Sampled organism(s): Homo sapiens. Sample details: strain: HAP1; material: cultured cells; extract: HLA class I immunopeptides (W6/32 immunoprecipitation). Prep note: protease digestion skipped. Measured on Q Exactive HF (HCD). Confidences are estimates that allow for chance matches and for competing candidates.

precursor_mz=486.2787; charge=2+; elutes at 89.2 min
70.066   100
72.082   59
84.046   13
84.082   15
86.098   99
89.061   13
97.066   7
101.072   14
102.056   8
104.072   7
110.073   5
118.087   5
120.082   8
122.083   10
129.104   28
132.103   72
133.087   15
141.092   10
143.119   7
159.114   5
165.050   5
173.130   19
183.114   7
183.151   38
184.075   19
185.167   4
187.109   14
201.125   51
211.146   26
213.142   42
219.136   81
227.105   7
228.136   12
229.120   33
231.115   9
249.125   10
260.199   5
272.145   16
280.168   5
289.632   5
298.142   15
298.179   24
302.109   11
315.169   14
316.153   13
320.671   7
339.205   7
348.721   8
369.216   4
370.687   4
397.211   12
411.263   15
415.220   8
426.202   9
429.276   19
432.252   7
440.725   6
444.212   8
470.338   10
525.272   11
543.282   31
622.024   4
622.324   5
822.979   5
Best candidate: VESVQPLSL (0.99)
Formula: C43H74N10O15
Calculated monoisotopic mass: 970.5335 Da
Explained intensity: 70%
Species: Homo sapiens
Residues whose order the peaks leave open: V1-E2, P6-L7
Assigned peaks: [(70.066, "immonium P"), (72.082, "immonium V"), (84.046, "immonium E-H2O"), (86.098, "immonium L/I"), (101.072, "immonium Q"), (102.056, "immonium E"), (132.103, "y1"), (159.114, "int. SV-CO"), (183.151, "int. PL-CO"), (187.109, "int. SV"), (201.125, "a2"), (211.146, "int. PL"), (219.136, "y2"), (228.136, "int. VQ"), (229.120, "b2"), (280.168, "int. PLS-H2O"), (298.142, "b3-H2O"), (298.179, "int. PLS"), (315.169, "int. SVQ"), (316.153, "b3"), (339.205, "int. QPL"), (397.211, "b4-H2O"), (411.263, "y4-H2O"), (415.220, "b4"), (429.276, "y4"), (444.212, "int. ESVQ"), (525.272, "b5-H2O"), (543.282, "b5"), (622.324, "b6-H2O")]